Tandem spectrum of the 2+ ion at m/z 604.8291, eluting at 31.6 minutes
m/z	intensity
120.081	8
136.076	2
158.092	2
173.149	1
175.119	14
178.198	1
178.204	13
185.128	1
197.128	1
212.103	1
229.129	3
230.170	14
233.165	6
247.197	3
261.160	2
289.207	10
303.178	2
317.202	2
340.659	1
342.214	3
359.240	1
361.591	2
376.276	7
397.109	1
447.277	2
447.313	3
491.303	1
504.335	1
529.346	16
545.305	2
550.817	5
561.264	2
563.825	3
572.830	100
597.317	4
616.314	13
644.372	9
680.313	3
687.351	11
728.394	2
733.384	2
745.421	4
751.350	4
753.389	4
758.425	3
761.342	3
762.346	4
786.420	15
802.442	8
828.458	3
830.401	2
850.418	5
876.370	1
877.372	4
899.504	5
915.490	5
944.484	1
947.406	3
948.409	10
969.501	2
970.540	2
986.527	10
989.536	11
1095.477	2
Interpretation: [+229.1629]-SM[+15.9949]TDAVLAR (0.99)
Elemental formula: C47[13C]4H90N13[15N]O17S | Bond coverage: 7 of 8 | Observed mass: 1207.644 Da | Cleavage: one end was not made by the enzyme
Annotated peaks:
ion	m/z
y1-NH3	158.092
y1	175.119
y2-NH3	229.129
cleaved tag	230.170
a1	289.207
b1	317.202
y3-NH3	342.214
y3	359.240
y5	529.346
p-CH4SO++	572.830
b4-CH4SO	616.314
y6	644.372
b4	680.313
b5-CH4SO	687.351
y7-NH3	728.394
y7	745.421
b5	751.350
b6-CH4SO	786.420
y8-CH4SO	828.458
b6	850.418
b7-CH4SO	899.504
b8-CH4SO	970.540

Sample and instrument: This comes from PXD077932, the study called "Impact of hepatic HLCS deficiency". Source organism: Mus musculus. Sample details: run type: fraction series; material: liver; genotype: Hlcs floxed; time: 24 h fasted; tmt mix: eGFP-injected control and iCre-injected Hlcs liver knockout; fraction: 12. The protease used was trypsin. These are HCD spectra acquired on Orbitrap Fusion Lumos.